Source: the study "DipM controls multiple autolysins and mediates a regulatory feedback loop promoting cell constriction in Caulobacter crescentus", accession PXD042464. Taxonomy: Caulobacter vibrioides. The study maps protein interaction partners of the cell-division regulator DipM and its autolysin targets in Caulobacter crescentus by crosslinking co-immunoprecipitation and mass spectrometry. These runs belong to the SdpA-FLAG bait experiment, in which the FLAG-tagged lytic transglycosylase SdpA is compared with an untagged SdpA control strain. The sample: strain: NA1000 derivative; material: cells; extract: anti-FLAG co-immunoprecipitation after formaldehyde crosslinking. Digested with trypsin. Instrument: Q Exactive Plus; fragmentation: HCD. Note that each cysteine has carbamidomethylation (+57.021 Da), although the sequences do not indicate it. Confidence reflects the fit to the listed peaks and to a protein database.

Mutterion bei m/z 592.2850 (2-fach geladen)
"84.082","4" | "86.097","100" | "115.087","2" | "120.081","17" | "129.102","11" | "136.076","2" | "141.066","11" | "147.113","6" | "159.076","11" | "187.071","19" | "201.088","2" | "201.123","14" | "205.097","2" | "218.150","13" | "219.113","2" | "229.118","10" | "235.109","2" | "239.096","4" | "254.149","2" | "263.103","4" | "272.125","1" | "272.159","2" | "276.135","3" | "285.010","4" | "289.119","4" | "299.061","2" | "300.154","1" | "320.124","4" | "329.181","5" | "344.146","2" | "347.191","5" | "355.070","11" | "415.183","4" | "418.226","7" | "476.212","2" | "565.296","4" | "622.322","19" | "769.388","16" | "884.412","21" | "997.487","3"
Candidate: ADIDFGFAEAK
Confidence: almost certain, 99%
Mods: none
Calculated mass: 1182.5557 Da
Error: -0.2 ppm
Matched intensity: 88%
Cleavages seen: 9 of 10
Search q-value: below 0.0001
Source protein: Small ribosomal subunit protein uS3 (rpsC, B8H4E0)
Taxon: Caulobacter vibrioides
Residues the ladder does not order: A1-D2
What each peak is:
147.11 → y1
218.15 → y2
347.19 → y3
418.23 → y4
565.30 → y5
622.32 → y6
769.39 → y7
884.41 → y8
997.49 → y9
187.07 → b2
300.15 → b3
415.18 → b4
129.10 → y1-H2O
201.12 → y2-NH3
329.18 → y3-H2O
159.08 → a2
272.16 → a3
201.09 → internal-AE
205.10 → internal-FG
219.11 → internal-FA
229.12 → internal-DI
235.11 → internal-DF-CO
263.10 → internal-DF
272.13 → internal-AEA
276.14 → internal-GFA
320.12 → internal-DFG
344.15 → internal-DID
84.08 → immonium K-NH3
86.10 → immonium L/I
120.08 → immonium F